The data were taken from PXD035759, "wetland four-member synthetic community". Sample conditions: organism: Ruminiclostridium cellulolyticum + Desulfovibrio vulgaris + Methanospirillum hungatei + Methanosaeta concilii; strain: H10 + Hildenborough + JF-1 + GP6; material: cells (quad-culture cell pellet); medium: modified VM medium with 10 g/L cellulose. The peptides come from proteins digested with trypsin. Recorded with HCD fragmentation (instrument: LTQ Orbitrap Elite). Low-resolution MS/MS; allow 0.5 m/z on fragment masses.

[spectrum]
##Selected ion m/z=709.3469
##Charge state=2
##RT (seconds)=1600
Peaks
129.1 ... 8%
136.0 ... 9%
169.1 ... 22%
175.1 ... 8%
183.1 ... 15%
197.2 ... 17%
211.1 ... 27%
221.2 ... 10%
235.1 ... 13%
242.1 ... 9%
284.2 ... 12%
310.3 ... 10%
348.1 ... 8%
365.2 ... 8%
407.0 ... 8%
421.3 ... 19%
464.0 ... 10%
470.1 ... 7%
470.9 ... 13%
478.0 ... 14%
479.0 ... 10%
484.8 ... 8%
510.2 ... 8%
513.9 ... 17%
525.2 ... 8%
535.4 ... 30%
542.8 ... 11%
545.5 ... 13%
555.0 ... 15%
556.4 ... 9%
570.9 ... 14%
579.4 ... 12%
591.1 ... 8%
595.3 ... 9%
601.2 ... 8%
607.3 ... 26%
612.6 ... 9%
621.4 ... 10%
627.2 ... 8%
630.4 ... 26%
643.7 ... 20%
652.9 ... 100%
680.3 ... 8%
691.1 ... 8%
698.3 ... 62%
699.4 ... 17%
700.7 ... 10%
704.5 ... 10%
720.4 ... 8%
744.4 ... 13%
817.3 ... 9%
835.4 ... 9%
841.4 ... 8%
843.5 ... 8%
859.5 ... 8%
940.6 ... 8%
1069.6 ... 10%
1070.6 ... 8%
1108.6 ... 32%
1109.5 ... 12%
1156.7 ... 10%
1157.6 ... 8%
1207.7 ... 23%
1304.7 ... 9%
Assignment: IPVSWHPHVSGSD (99%)
Elemental formula: C64H92N18O19
Precursor error: +0.4 ppm
Intensity explained: 47%
Cleavages seen: 10 of 12
Protein: Endoglucanase A (celCCA, P17901)
Position in protein: 105-117
Neutral mass: 1416.679 Da
Termini: one end was not made by the enzyme
Residues whose order the peaks leave open: S4-W5, S12-D13
Matched peaks: 183.1 a2, 211.1 b2, 221.2 y2, 310.3 b3, 365.2 y4, 464.0 y5, 478.0 b8^2, 555.0 y10^2, 570.9 b10^2, 601.2 y6, 652.9 y12^2, 680.3 y7-18, 698.3 y7, 699.4 y7 isotope, 700.7 p-18^2, 720.4 b6, 817.3 b7 or y8-18, 835.4 y8, 1108.6 y10, 1109.5 y10 isotope, 1207.7 y11, 1304.7 y12